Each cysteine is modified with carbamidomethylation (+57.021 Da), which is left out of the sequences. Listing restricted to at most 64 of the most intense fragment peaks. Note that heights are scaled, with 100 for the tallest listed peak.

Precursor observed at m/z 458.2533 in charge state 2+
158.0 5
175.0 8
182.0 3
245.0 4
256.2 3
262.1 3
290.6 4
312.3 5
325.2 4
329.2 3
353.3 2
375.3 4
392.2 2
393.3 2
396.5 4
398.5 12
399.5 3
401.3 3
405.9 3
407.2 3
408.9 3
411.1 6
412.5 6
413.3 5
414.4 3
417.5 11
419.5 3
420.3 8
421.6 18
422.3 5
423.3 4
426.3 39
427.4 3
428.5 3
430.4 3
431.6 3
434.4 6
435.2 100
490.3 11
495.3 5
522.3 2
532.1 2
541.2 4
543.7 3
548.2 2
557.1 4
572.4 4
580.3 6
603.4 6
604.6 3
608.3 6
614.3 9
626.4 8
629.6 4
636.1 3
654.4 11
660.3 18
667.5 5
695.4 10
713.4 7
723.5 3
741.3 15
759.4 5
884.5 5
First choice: (+27.99)-QRIDISR
Reliability: strong
Molecular formula: C37H66N14O13 | Theoretical neutral mass: 914.4934 Da | Precursor mass error: -1.5 ppm | Explained intensity: 28% | Bond coverage: 6 of 6 | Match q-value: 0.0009 | Neutral mass: 914.492 Da | Order not fixed by the main ion series: none
Fragment assignments: 175.0 y1, 262.1 y2, 375.3 y3, 426.3 b3, 427.4 b3 iso1, 490.3 y4, 541.2 b4, 603.4 y5, 604.6 y5 iso1, 626.4 a5, 654.4 b5, 713.4 a6, 723.5 b6-H2O, 741.3 b6, 759.4 y6

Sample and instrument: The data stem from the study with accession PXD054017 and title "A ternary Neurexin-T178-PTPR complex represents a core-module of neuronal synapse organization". Species in the dataset: Mus musculus and Rattus norvegicus. Conditions of this sample: material: brain membrane fraction; treatment: affinity purification with anti-GBRA1; method: Orbitrap Elite, CID top10. Enzyme used for proteolysis: trypsin. Fragmentation by CID. Fragment tolerance: 0.5 m/z.